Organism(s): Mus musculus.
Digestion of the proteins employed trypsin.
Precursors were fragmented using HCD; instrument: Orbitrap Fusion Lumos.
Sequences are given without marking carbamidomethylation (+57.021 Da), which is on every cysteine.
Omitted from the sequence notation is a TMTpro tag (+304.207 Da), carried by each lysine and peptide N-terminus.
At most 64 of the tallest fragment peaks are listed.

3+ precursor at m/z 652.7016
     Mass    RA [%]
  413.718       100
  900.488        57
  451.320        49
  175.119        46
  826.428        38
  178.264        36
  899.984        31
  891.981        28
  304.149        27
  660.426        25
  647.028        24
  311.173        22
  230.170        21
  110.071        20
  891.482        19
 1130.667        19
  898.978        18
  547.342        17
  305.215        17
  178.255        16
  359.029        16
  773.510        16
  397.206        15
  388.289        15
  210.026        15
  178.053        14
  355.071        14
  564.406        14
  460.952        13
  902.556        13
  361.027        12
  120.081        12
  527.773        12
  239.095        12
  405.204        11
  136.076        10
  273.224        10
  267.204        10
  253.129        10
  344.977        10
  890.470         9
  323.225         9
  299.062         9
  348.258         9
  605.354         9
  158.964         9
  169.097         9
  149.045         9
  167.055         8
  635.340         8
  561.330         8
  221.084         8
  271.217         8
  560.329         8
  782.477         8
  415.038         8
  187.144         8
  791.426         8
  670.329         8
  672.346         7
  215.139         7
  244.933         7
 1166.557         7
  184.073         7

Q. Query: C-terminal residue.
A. Arginine, written R.

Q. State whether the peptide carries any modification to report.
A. None.

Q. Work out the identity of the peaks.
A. 175.119 -> y1 +R | 560.329 -> y4 +QTR | 826.428 -> y6 +HE | 413.718 -> y6^2 | 527.773 -> y8^2 +LD | 547.342 -> b2 +LE | 660.426 -> b3 +L | 773.510 -> b4 +L | 902.556 -> b5 +E | 1130.667 -> b7 +LD | 891.482 -> b12^2 | 672.346 -> y5-17 | 405.204 -> y6-17^2 | 1166.557 -> y9-17 | 647.028 -> p-17^3 | 110.071 -> imm. H | 305.215 -> tag ion | 891.981 -> b12^2 M+1

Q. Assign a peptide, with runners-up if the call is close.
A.
  LELLELDHEQTRR (confidence 99%)

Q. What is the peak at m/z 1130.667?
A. The identity of the m/z 1130.667 peak is b7: the first 7 residues (LELLELD), charge 1+.

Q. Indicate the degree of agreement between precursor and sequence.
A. The deviation from the calculated m/z of 652.6993 is +3.5 ppm.

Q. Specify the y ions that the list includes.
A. y1, y4, y6 and y8.

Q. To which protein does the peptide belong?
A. Protein bicaudal D homolog 2 (Bicd2, Q921C5), residues 792 to 804.